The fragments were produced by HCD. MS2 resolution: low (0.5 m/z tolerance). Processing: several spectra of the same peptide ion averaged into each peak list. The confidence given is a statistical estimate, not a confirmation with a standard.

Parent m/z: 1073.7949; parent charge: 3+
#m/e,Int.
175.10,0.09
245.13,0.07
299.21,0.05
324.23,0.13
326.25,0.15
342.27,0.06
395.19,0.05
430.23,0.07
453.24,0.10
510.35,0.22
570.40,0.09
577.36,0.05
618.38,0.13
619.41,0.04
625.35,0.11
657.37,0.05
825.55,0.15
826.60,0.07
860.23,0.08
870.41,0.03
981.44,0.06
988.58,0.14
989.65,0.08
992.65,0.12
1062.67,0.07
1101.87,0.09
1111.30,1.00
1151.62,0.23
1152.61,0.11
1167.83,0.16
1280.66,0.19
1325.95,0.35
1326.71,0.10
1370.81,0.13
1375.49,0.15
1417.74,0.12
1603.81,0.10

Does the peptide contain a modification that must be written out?
None.

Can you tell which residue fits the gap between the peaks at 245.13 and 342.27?
The step is 97.14; proline (P) has residue mass 97.05 and matches it.

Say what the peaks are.
175.10	y1 +R
510.35	y4 +ATY
625.35	y5 +D
825.55	y7 +SL
988.58	y8 +Y
1151.62	y9 +Y
1280.66	y10 +E
1417.74	y11 +H
1603.81	y12 +W
860.23	y13++ +D
1062.67	y16++ +EFE
1111.30	y17++ +P
1167.83	y18++ +L
1325.95	y21++ +SDN
1375.49	y22++ +V
992.65	y24+++ +PE
245.13	b2 +ED
342.27	b3 +P
570.40	b5 +EV
657.37	b6 +S
324.23	b3-H2O
453.24	b4-H2O
981.44	b9-H2O
826.60	y7 iso1
989.65	y8 iso1
1152.61	y9 iso1

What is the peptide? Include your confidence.
EDPEVSDNLPEFEDWHEYYSLDATYR
P(correct): 0.99

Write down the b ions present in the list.
b2, b3, b5 and b6.

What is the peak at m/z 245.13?
The signal at m/z 245.13 is annotated b2: the first 2 residues (ED), charge 1+.

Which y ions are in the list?
y1, y4, y5, y7, y8, y9, y10, y11, y12, y13, y16, y17, y18, y21, y22 and y24.